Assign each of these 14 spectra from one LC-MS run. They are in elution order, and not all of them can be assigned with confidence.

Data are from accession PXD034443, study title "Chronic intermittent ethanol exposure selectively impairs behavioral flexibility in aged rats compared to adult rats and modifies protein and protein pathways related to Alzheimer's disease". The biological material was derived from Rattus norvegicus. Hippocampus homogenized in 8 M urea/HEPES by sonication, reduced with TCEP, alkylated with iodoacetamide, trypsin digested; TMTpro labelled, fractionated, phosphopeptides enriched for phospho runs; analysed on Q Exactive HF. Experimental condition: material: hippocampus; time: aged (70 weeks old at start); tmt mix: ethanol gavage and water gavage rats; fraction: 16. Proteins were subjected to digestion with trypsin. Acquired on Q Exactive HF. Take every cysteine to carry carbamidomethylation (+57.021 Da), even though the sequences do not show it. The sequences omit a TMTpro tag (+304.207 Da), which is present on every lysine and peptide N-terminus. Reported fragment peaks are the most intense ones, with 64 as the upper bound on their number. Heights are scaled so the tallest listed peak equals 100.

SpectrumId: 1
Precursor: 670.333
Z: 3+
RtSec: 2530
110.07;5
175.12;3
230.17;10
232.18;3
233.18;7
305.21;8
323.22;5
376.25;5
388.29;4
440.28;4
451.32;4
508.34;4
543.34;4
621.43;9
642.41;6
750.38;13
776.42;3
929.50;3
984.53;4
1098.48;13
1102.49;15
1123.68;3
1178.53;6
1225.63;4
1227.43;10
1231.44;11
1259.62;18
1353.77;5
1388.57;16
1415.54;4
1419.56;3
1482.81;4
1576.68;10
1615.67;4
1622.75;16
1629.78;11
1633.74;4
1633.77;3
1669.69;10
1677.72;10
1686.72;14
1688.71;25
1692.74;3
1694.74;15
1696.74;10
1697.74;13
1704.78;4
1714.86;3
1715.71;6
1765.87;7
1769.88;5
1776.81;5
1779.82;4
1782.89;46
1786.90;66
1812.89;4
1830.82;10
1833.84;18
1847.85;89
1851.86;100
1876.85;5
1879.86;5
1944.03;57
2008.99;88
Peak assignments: {"451.32": "y(1)", "508.34": "y(2)", "621.43": "y(3)", "1259.62": "y(9)", "1633.74": "y(12)", "376.25": "b(1)", "750.38": "b(4)", "1388.57": "b(10)", "2008.99": "precursor", "305.21": "cleaved tag"}
Peptide candidates:
  ACVDSNENGDLGK + a sodium ion in place of a proton (+21.982 Da) (site open) - 40%

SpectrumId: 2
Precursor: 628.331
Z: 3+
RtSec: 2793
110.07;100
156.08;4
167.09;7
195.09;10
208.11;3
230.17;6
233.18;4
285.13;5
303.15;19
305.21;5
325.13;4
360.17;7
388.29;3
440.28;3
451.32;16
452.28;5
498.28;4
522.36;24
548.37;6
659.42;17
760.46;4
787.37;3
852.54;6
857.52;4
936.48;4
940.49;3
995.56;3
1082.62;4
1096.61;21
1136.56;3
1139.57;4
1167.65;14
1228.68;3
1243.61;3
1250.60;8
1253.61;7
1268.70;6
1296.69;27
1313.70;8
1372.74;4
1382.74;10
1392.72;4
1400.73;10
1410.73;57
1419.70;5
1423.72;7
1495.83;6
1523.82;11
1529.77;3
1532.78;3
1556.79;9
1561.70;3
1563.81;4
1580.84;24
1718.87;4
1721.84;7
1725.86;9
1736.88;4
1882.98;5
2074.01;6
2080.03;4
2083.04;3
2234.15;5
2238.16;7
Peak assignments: {"303.15": "y(2)", "360.17": "y(3)", "787.37": "y(7)", "852.54": "b(2)", "1096.61": "b(4)", "1167.65": "b(5)", "1296.69": "b(6)", "1410.73": "b(7)", "1523.82": "b(8)", "1580.84": "b(9)", "285.13": "y(2)-H2O", "1392.72": "b(7)-H2O", "1563.81": "b(9)-NH3", "1268.70": "a(6)", "1382.74": "a(7)", "1495.83": "a(8)", "1882.98": "precursor", "167.09": "GH-CO internal", "195.09": "GH internal", "110.07": "H immonium", "305.21": "cleaved tag"}
Peptide candidates:
  KDEDAENLGHF - 99%

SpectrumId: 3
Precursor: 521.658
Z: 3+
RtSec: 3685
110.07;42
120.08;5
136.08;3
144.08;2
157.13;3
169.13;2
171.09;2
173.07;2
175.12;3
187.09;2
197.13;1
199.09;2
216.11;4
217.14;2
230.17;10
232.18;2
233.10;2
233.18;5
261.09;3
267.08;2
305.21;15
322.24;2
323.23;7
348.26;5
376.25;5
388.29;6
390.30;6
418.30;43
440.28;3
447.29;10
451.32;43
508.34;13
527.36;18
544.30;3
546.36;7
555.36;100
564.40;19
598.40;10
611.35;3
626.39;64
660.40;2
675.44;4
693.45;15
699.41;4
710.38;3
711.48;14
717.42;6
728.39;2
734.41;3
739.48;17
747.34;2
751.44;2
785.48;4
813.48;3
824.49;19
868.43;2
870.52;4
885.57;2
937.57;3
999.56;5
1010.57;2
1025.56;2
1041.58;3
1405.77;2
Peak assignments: {"451.32": "y(1)", "564.40": "y(2)", "693.45": "y(3)", "824.49": "y(4)", "937.57": "y(5)", "418.30": "b(1)", "555.36": "b(2)", "626.39": "b(3)", "739.48": "b(4)", "870.52": "b(5)", "999.56": "b(6)", "675.44": "y(3)-H2O", "390.30": "a(1)", "527.36": "a(2)", "598.40": "a(3)", "711.48": "a(4)", "233.10": "ME-CO internal", "261.09": "ME internal", "110.07": "H immonium", "305.21": "cleaved tag"}
Peptide candidates:
  LHAIMEIK - 99%

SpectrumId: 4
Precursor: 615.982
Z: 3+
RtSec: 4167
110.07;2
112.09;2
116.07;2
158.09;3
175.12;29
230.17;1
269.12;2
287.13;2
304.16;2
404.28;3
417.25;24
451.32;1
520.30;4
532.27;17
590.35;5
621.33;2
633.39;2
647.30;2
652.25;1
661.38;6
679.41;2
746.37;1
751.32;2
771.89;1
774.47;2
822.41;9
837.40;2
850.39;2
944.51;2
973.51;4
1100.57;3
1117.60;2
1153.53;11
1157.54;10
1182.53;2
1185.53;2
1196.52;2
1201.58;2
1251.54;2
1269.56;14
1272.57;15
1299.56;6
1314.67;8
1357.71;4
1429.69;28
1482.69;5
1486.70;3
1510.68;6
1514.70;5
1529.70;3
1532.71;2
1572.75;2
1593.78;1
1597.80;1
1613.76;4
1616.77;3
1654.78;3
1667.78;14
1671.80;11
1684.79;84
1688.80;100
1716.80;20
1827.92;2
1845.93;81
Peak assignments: none
Peptide candidates: unidentified

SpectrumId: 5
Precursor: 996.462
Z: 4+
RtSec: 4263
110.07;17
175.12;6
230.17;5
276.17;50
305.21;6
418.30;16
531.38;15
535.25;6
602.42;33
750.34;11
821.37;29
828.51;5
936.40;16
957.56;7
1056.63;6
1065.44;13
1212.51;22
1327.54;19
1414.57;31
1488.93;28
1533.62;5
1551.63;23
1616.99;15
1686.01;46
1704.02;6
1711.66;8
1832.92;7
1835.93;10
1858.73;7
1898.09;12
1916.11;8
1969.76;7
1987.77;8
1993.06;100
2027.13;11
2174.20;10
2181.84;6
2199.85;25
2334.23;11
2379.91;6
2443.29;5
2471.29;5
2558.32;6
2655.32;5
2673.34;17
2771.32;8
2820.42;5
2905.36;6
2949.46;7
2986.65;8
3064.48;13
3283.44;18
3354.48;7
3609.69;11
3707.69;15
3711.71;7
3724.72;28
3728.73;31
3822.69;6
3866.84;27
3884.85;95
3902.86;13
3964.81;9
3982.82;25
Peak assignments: {"175.12": "y(1)", "276.17": "y(2)", "535.25": "y(5)", "750.34": "y(7)", "821.37": "y(8)", "936.40": "y(9)", "1065.44": "y(10)", "1212.51": "y(11)", "1327.54": "y(12)", "1414.57": "y(13)", "1551.63": "y(14)", "1711.66": "y(15)", "1858.73": "y(16)", "1987.77": "y(17)", "2199.85": "y(19)", "418.30": "b(1)", "531.38": "b(2)", "602.42": "b(3)", "828.51": "b(5)", "957.56": "b(6)", "1056.63": "b(7)", "1488.93": "b(8)", "1616.99": "b(9)", "2771.32": "b(18)", "3707.69": "b(27)", "1533.62": "y(14)-H2O", "1969.76": "y(17)-H2O", "2181.84": "y(19)-H2O", "3283.44": "y(26)-H3PO4", "3354.48": "y(27)-H3PO4", "1686.01": "b(10)-H3PO4", "1898.09": "b(12)-H3PO4", "2027.13": "b(13)-H3PO4", "2174.20": "b(14)-H3PO4", "2334.23": "b(15)-H3PO4", "2471.29": "b(16)-H3PO4", "2558.32": "b(17)-H3PO4", "2673.34": "b(18)-H3PO4", "2820.42": "b(19)-H3PO4", "2949.46": "b(20)-H3PO4", "3064.48": "b(21)-H3PO4", "3609.69": "b(27)-H3PO4", "3982.82": "precursor", "110.07": "H immonium", "305.21": "cleaved tag"}
Peptide candidates:
  LLAPEEVKQS(+79.97)PDEFCHSDFEDASQGSDTR - 95%

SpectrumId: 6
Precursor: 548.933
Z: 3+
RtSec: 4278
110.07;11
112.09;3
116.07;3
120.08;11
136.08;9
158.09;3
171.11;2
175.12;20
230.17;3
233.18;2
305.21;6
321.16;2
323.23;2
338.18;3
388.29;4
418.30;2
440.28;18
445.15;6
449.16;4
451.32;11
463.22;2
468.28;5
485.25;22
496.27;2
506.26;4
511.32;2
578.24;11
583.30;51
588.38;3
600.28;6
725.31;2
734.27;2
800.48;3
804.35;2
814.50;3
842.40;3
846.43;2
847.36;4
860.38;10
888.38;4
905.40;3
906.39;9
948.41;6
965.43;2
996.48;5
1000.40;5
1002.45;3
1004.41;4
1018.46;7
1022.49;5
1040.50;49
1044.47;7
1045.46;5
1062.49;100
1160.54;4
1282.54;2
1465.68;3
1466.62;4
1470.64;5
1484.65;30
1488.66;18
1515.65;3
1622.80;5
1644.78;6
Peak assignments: {"175.12": "y(1)", "338.18": "y(2)", "485.25": "y(3)", "600.28": "y(4)", "965.43": "y(7)", "1062.49": "y(8)", "468.28": "b(1)", "583.30": "b(2)", "1160.54": "b(7)", "158.09": "y(1)-NH3", "321.16": "y(2)-NH3", "734.27": "y(5)-NH3", "847.36": "y(6)-NH3", "948.41": "y(7)-NH3", "1044.47": "y(8)-H2O", "1045.46": "y(8)-NH3", "440.28": "a(1)", "1644.78": "precursor", "463.22": "PTIE(+21.98) internal", "578.24": "PTIE(+21.98)D internal", "725.31": "PTIE(+21.98)DF internal", "112.09": "R-NH3 immonium", "120.08": "F immonium", "136.08": "Y immonium", "305.21": "cleaved tag"}
Peptide candidates:
  YDPTIEDFYR with a sodium ion in place of a proton (+21.982 Da) (unlocalised) - 90%

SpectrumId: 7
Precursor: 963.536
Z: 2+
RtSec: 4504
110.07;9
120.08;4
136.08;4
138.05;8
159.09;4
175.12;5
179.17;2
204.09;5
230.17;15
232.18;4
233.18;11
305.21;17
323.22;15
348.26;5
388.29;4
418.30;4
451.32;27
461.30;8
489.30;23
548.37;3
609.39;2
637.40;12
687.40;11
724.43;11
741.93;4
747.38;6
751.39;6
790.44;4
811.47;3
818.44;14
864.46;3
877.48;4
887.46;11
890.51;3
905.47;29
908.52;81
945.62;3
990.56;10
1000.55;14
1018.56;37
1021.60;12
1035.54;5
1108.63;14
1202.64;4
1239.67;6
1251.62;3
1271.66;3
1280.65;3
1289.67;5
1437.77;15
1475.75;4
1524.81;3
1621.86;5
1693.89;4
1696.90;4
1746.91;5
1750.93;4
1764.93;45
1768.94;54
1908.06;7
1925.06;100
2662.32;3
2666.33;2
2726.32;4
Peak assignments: {"451.32": "y(1)", "637.40": "y(2)", "724.43": "y(3)", "811.47": "y(4)", "908.52": "y(5)", "1021.60": "y(6)", "1108.63": "y(7)", "1239.67": "y(8)", "1437.77": "y(10)", "1524.81": "y(11)", "489.30": "b(2)", "687.40": "b(4)", "818.44": "b(5)", "905.47": "b(6)", "1018.56": "b(7)", "1202.64": "b(9)", "1289.67": "b(10)", "1475.75": "b(11)", "890.51": "y(5)-H2O", "887.46": "b(6)-H2O", "1000.55": "b(7)-H2O", "1271.66": "b(10)-H2O", "461.30": "a(2)", "790.44": "a(5)", "877.48": "a(6)", "990.56": "a(7)", "159.09": "W immonium", "305.21": "cleaved tag"}
Peptide candidates:
  PSPTMSLPSSWK - 99%

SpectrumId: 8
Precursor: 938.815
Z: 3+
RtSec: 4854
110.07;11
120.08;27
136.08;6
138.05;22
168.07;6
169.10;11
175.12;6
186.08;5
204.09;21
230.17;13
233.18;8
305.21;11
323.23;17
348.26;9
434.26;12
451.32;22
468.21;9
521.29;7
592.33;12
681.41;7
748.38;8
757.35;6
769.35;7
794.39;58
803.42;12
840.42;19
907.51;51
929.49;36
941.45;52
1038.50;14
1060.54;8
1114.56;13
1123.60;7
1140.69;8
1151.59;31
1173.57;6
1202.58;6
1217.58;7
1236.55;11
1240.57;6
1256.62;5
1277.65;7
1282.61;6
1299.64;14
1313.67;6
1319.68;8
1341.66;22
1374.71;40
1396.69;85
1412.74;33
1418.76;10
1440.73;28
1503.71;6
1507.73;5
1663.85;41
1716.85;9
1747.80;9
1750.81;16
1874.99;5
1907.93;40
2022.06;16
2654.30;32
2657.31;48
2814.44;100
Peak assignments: {"451.32": "y(1)", "681.41": "y(3)", "907.51": "y(5)", "1202.58": "y(8)", "1299.64": "y(9)", "1396.69": "y(10)", "748.38": "y(11)^2+", "1663.85": "y(13)", "434.26": "b(1)", "521.29": "b(2)", "794.39": "b(5)", "941.45": "b(6)", "1038.50": "b(7)", "1151.59": "b(8)", "1319.68": "b(10)", "1418.76": "b(11)", "1907.93": "b(16)", "1282.61": "y(9)-NH3", "1123.60": "a(8)", "2814.44": "precursor", "169.10": "PA internal", "120.08": "F immonium", "305.21": "cleaved tag"}
Peptide candidates:
  ESGTDFPIPAVPPGTDPETEK and a sodium ion in place of a proton (+21.982 Da), position not fixed by the fragments - 90%

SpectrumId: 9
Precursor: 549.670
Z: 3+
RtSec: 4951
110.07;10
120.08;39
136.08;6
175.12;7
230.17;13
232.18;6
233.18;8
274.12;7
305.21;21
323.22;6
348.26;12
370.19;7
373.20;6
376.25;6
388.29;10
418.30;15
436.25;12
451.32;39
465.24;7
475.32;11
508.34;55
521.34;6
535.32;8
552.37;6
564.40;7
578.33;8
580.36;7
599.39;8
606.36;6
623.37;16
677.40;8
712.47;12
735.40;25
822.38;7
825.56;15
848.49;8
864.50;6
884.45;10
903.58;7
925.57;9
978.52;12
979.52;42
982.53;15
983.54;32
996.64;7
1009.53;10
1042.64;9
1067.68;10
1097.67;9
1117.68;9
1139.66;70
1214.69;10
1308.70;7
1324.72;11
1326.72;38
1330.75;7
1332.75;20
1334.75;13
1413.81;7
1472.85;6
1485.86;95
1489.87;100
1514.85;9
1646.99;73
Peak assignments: none
Peptide candidates: no reliable match

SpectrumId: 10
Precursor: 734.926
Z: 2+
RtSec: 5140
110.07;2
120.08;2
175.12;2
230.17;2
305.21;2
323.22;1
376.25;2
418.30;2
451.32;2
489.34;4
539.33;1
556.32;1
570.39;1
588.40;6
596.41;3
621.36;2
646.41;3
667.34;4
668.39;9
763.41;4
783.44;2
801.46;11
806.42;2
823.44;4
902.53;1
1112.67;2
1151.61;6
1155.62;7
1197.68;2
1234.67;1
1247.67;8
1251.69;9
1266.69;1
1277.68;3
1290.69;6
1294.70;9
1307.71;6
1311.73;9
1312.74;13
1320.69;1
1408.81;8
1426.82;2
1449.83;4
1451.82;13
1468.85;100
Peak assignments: {"175.12": "y(1)", "539.33": "y(5)", "801.46": "y(7)", "418.30": "b(1)", "668.39": "b(3)", "1197.68": "b(8)", "1468.85": "precursor", "305.21": "cleaved tag"}
Peptide candidates:
  LLDYVPIGPR with a sodium ion in place of a proton (+21.982 Da); the site is not settled - 40%

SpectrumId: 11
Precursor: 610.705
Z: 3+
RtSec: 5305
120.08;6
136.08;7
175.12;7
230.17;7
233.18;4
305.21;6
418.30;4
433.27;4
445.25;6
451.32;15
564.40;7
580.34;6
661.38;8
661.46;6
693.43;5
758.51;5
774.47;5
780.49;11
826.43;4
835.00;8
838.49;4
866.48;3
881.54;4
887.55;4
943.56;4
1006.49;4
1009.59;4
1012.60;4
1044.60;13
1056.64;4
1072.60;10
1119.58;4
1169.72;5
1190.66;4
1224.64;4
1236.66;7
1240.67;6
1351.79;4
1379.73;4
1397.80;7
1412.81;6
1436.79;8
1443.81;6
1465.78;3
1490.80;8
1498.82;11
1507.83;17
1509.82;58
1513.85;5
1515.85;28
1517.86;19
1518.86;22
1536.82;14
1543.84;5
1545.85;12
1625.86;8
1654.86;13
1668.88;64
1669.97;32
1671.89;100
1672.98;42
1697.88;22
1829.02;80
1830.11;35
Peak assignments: none
Peptide candidates: not identified

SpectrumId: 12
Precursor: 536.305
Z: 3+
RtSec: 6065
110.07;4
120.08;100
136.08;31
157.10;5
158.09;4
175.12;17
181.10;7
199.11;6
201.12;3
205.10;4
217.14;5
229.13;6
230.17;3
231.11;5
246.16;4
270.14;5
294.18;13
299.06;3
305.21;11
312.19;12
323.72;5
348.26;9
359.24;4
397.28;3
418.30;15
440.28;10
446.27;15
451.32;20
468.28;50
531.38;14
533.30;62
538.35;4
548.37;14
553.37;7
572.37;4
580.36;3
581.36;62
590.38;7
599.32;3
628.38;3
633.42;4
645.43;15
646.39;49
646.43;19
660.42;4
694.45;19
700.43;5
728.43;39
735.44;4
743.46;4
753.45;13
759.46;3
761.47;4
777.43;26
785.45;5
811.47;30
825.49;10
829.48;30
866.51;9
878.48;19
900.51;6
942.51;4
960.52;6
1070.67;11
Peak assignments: {"175.12": "y(1)", "246.16": "y(2)", "359.24": "y(3)", "446.27": "y(4)", "533.30": "y(5)", "646.39": "y(6)", "777.43": "y(7)", "878.48": "y(8)", "468.28": "b(1)", "581.36": "b(2)", "728.43": "b(3)", "829.48": "b(4)", "960.52": "b(5)", "158.09": "y(1)-NH3", "229.13": "y(2)-NH3", "628.38": "y(6)-H2O", "811.47": "b(4)-H2O", "942.51": "b(5)-H2O", "440.28": "a(1)", "553.37": "a(2)", "700.43": "a(3)", "201.12": "LS internal", "120.08": "F immonium", "136.08": "Y immonium", "305.21": "cleaved tag"}
Peptide candidates:
  YIFTMLSSLAR selected as M+1 - 99%

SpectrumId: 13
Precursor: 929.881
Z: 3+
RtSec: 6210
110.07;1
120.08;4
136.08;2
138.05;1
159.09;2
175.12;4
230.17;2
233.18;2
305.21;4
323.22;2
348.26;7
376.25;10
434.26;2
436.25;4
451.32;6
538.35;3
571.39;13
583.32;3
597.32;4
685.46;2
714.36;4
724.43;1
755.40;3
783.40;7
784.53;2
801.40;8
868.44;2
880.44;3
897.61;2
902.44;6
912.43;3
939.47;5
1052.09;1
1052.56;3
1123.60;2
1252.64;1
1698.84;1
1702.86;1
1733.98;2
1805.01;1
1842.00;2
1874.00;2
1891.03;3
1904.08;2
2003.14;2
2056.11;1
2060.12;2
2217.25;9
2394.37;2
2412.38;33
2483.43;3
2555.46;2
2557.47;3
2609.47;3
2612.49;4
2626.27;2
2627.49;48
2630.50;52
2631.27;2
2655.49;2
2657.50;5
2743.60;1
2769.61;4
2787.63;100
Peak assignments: none
Peptide candidates: unidentified

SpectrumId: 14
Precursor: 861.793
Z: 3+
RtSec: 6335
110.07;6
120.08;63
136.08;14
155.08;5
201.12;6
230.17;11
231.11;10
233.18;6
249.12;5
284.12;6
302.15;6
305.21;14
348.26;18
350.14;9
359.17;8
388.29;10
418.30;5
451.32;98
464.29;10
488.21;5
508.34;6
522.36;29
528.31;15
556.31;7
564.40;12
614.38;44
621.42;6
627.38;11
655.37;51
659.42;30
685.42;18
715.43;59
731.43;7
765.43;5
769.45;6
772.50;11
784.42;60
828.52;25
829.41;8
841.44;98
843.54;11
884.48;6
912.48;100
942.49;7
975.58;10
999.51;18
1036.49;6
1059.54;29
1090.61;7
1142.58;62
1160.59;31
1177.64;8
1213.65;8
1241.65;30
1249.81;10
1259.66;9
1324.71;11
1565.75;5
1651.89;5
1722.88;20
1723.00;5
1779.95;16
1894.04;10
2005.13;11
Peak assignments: {"451.32": "y(1)", "614.38": "y(2)", "715.43": "y(3)", "828.52": "y(4)", "975.58": "y(5)", "1090.61": "y(6)", "1177.64": "y(7)", "1324.71": "y(8)", "556.31": "b(3)", "655.37": "b(4)", "784.42": "b(5)", "841.44": "b(6)", "912.48": "b(7)", "1059.54": "b(8)", "1160.59": "b(9)", "1259.66": "b(10)", "1142.58": "b(9)-H2O", "1241.65": "b(10)-H2O", "528.31": "a(3)", "627.38": "a(4)", "884.48": "a(7)", "155.08": "GP internal", "201.12": "TV internal", "231.11": "FT-H2O internal", "249.12": "FT internal", "350.14": "FSD internal", "120.08": "F immonium", "136.08": "Y immonium", "305.21": "cleaved tag"}
Peptide candidates:
  N(-17.03)GPVEGAFTVFSDFLTYK - 70%